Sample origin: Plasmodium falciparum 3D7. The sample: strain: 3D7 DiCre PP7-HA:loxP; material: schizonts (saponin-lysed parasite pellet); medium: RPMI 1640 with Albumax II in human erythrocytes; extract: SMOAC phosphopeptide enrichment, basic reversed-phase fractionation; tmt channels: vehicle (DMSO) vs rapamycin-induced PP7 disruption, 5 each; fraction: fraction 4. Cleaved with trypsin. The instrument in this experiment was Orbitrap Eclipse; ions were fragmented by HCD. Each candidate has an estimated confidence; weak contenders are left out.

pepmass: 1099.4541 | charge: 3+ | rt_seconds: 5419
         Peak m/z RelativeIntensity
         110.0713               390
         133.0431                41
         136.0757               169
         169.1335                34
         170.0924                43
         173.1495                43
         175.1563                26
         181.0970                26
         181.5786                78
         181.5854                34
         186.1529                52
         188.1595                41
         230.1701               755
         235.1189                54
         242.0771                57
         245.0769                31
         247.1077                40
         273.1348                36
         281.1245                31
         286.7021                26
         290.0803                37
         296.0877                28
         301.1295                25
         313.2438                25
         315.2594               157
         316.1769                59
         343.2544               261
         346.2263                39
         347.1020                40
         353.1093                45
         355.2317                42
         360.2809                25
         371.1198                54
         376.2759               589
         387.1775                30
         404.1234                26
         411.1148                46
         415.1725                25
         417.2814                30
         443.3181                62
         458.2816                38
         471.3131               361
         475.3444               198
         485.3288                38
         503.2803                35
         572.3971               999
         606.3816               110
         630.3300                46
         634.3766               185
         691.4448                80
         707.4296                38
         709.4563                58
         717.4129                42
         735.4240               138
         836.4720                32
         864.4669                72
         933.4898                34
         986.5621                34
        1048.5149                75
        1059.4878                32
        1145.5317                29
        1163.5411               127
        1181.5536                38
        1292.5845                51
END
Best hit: [TMT6plex]-LQYTES[Phospho]DDEGSDEY[Phospho]C[Carbamidomethyl]EGGYHPVK[TMT6plex]
Conf.: 0.60
Alternatives: [TMT6plex]-LQYTES[Phospho]DDEGS[Phospho]DEYC[Carbamidomethyl]EGGYHPVK[TMT6plex] (0.35)
The peaks do not settle the modification site.
Protein: non-specific serine/threonine protein kinase (PF3D7_0302100, O77306)
Assignments for the leading candidate:
y1	376.2759
y2	475.3444
y3	572.3971
y3(2+)	286.7021
y4	709.4563
y4(2+)	355.2317
y7	986.5621
b1	343.2544
b2	471.3131
b3	634.3766
b4	735.4240
b5	864.4669
y4-18	691.4448
b4-18	717.4129
b6-98	933.4898
b7-98	1048.5149
b8-98	1163.5411
b9-98	1292.5845
a1	315.2594
a2	443.3181
a3	606.3816
a4	707.4296
a5	836.4720
internal HP	235.1189
internal DE	245.0769
internal YH-28	273.1348
internal C[Carbamidomethyl]E	290.0803
internal YH	301.1295
internal C[Carbamidomethyl]EG	347.1020
internal C[Carbamidomethyl]EGG	404.1234
internal GGYH	415.1725
immonium H	110.0713
immonium C(cam)	133.0431
immonium Y	136.0757
tag ion	230.1701